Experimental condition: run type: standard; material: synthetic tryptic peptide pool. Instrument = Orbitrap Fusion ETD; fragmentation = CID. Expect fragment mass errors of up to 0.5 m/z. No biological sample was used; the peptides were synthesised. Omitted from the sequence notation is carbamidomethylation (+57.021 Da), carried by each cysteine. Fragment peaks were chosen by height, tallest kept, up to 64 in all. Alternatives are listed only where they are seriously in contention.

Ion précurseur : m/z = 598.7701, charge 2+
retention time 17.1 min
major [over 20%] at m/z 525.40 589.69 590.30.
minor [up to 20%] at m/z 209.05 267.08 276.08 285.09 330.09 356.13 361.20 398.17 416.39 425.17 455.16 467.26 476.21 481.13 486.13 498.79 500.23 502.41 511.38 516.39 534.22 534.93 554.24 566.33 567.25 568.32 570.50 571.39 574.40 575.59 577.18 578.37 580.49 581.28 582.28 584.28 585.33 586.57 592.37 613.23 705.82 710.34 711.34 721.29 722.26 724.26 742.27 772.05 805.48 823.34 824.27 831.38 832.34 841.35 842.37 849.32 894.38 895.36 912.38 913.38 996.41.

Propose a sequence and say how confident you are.
1) EAFQHEVAHE 0.99

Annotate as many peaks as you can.
285.09 y2, 356.13 y3, 455.16 y4, 584.28 y5, 721.29 y6, 849.32 y7, 498.79 y8^2, 534.22 y9^2, 742.27 b6, 841.35 b7, 912.38 b8, 566.33 y5-18, 724.26 b6-18, 823.34 b7-18, 894.38 b8-18, 516.39 b9-18^2, 525.40 b9^2 or y9-18^2, 589.69 parent-18^2, 585.33 y5 M+1, 722.26 y6 M+1, 842.37 b7 M+1, 913.38 b8 M+1

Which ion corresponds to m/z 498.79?
The signal at m/z 498.79 corresponds to y8^2, namely the last 8 residues (FQHEVAHE), charge 2+.

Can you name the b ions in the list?
b6, b7 and b8.

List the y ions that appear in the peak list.
y2, y3, y4, y5, y6, y7, y8 and y9.